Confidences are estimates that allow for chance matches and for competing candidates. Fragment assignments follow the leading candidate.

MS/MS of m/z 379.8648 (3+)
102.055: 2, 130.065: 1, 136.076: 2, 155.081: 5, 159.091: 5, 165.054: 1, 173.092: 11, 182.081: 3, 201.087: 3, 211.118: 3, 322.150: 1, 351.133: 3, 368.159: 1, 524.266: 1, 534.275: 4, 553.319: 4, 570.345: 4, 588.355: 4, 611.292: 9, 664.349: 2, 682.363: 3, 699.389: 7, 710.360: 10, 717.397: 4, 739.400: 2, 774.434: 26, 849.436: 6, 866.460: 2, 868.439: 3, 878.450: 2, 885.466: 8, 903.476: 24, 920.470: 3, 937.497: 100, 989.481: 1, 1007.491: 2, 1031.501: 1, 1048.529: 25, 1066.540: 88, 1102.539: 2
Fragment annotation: immonium E = 102.055, immonium Y = 136.076, immonium W = 159.091, a2 = 173.092, y1 = 182.081, b2 = 201.087, y2 = 368.159, y3 = 524.266, y4 = 611.292, y5 = 710.360, y6-NH3 = 849.436, y6 = 866.460, y7-NH3 = 920.470, y7 = 937.497, y8-H2O = 1048.529, y8 = 1066.540
Hits:
- AEARVSRWY - 99%
Calculated mass: 1136.5727 Da
Share of listed intensity explained: 70%
Species: Homo sapiens
Precursor neutral mass: 1136.573 Da
Stretches of unproven order: none

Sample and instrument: The material is from Homo sapiens. No protease was added before measurement. Acquisition instrument: Orbitrap Fusion Lumos.